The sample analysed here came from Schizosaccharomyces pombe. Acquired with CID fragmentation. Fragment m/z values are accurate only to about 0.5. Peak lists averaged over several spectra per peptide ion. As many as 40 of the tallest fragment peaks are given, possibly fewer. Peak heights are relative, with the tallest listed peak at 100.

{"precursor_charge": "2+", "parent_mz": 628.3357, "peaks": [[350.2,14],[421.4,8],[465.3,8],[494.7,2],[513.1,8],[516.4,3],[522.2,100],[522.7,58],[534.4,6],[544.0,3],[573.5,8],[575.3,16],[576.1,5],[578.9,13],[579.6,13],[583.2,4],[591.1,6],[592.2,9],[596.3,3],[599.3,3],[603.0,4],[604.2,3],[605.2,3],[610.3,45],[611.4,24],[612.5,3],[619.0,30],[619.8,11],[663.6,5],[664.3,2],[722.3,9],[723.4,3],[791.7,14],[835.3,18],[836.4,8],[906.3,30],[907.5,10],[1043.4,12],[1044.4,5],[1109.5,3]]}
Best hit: VIHAIEQSSGSK
Probability correct: 99%
Close rivals: none
Mods: none
Chemical formula: C53H90N16O19
Bonds covered: 8 of 11
Peak annotations: 465.3 -> y5; 722.3 -> y7 +EQ; 835.3 -> y8 +I; 906.3 -> y9 +A; 1043.4 -> y10 +H; 522.2 -> y10²⁺; 578.9 -> y11²⁺ +I; 350.2 -> b3 +VIH; 421.4 -> b4 +A; 534.4 -> b5 +I; 663.6 -> b6 +E; 1109.5 -> b11; 575.3 -> y6-H2O; 516.4 -> b5-H2O; 619.0 -> precursor-H2O²⁺; 723.4 -> y7 13C; 836.4 -> y8 13C; 1044.4 -> y10 13C